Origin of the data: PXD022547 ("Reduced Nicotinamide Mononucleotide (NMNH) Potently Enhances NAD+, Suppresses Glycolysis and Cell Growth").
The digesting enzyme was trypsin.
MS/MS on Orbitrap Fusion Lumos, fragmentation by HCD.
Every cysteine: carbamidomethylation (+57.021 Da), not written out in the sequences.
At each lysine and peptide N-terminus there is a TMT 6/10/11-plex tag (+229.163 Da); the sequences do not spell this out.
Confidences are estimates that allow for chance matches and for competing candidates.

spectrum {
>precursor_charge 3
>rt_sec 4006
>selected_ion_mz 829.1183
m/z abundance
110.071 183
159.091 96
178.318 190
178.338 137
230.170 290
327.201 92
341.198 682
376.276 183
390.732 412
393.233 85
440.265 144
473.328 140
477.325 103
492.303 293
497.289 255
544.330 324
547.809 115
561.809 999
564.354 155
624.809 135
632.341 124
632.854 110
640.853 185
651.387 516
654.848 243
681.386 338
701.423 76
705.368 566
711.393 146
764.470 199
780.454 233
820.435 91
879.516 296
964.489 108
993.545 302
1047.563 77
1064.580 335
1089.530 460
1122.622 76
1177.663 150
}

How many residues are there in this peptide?
It contains 18 residues.

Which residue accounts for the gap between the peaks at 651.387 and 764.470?
The gap is 113.083, which matches leucine or isoleucine (L/I), residue mass 113.084.

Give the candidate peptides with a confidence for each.
SNIHVVNEWIANDISSTK, probability 99%

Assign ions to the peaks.
110.071 [imm. H]; 159.091 [imm. W]; 230.170 [intact tag]; 341.198 [b4^2]; 376.276 [y1]; 390.732 [b5^2]; 440.265 [b6^2]; 477.325 [y2]; 497.289 [b7^2]; 544.330 [b3]; 561.809 [b8^2]; 564.354 [y3]; 651.387 [y4]; 654.848 [b9^2]; 681.386 [b4]; 711.393 [b10^2]; 764.470 [y5]; 780.454 [b5]; 879.516 [b6]; 993.545 [y7]; 1047.563 [y8-NH3]; 1064.580 [y8]; 1122.622 [b8]; 1177.663 [y9]

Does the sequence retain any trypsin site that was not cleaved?
No site was missed.

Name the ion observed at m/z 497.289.
Assignment for m/z 497.289: b7^2, i.e. the first 7 residues (SNIHVVN), charge 2+.

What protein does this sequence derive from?
Nicotinamide/nicotinic acid mononucleotide adenylyltransferase 1 (NMNAT1, Q9HAN9), residues 208 to 225.